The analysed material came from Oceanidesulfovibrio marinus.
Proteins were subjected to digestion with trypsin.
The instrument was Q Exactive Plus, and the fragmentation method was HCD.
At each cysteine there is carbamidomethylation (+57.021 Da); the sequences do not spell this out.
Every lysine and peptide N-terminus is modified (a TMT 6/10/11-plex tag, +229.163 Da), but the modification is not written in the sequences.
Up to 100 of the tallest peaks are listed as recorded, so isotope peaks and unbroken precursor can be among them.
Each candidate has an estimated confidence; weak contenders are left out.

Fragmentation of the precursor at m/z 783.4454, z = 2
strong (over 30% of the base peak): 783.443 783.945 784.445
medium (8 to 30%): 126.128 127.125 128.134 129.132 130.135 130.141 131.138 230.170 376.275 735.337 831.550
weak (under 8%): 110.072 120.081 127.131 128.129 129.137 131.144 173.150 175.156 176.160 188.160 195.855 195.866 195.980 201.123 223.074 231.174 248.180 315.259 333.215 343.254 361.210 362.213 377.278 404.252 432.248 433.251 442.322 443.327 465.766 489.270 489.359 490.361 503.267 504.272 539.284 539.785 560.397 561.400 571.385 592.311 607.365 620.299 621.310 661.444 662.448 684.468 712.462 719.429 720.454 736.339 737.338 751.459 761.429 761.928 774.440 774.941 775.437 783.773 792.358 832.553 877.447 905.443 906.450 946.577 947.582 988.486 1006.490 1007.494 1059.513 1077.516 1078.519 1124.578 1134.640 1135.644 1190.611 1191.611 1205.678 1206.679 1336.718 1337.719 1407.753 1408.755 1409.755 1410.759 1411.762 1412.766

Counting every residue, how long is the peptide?
Its length is 11 residues.

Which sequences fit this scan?
MAGMDGLTALK (99%)

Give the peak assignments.
* 126.128 = reporter
* 127.125 = reporter
* 127.131 = reporter
* 128.129 = reporter
* 128.134 = reporter
* 129.132 = reporter
* 129.137 = reporter
* 130.135 = reporter
* 130.141 = reporter
* 131.138 = reporter
* 131.144 = reporter
* 230.170 = intact tag
* 231.174 = intact tag+i
* 333.215 = a1
* 361.210 = b1
* 362.213 = b1+i
* 376.275 = y1
* 377.278 = y1+i
* 404.252 = a2
* 432.248 = b2
* 433.251 = b2+i
* 489.270 = b3
* 489.359 = y2
* 490.361 = y2+i
* 560.397 = y3
* 561.400 = y3+i
* 661.444 = y4
* 662.448 = y4+i
* 735.337 = b5
* 736.339 = b5+i
* 737.338 = b5+2i
* 774.440 = parent-H2O²⁺
* 774.941 = parent-H2O²⁺+i
* 775.437 = parent-H2O²⁺+2i
* 783.443 = parent²⁺
* 783.945 = parent²⁺+i
* 784.445 = parent²⁺+2i
* 792.358 = b6
* 831.550 = y6
* 832.553 = y6+i
* 877.447 = a7
* 905.443 = b7
* 906.450 = b7+i
* 946.577 = y7
* 947.582 = y7+i
* 988.486 = b8-H2O
* 1006.490 = b8
* 1007.494 = b8+i
* 1059.513 = b9-H2O
* 1134.640 = y9
* 1135.644 = y9+i
* 1190.611 = b10
* 1191.611 = b10+i
* 1205.678 = y10
* 1206.679 = y10+i

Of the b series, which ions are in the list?
b1, b2, b3, b5, b6, b7, b8 and b10.

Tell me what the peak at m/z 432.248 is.
The peak at m/z 432.248 is the ion b2, which here means the first 2 residues (MA), charge 1+.

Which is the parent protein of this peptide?
Two-component system response regulator (DQK91_03675, A0A6P1ZL05), residues 55 to 65; number of other genes with the same peptide: 1.